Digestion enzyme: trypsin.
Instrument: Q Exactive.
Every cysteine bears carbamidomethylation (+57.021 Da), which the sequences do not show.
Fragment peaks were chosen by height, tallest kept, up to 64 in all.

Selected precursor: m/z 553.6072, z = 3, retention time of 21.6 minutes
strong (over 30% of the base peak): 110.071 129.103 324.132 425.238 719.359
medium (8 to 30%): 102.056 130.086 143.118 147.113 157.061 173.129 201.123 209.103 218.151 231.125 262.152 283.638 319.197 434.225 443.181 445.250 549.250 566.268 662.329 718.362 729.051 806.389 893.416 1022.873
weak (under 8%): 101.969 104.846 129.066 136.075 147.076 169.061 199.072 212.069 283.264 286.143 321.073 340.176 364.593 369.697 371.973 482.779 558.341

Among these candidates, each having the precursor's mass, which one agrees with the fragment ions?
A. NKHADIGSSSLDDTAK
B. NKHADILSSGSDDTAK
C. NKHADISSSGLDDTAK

C, namely NKHADISSSGLDDTAK.

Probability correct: 99%
Annotated peaks:
110.071,H immonium
129.103,y1-H2O+
130.086,y1-NH3+
147.113,y1+
201.123,y2-NH3+
209.103,y4-NH3++
218.151,y2+
283.638,b5++
319.197,y3+
324.132,internal-HAD
340.176,b6++
434.225,y4+
549.250,y5+
566.268,b5+
662.329,y6+
719.359,y7+
806.389,y8+
893.416,y9+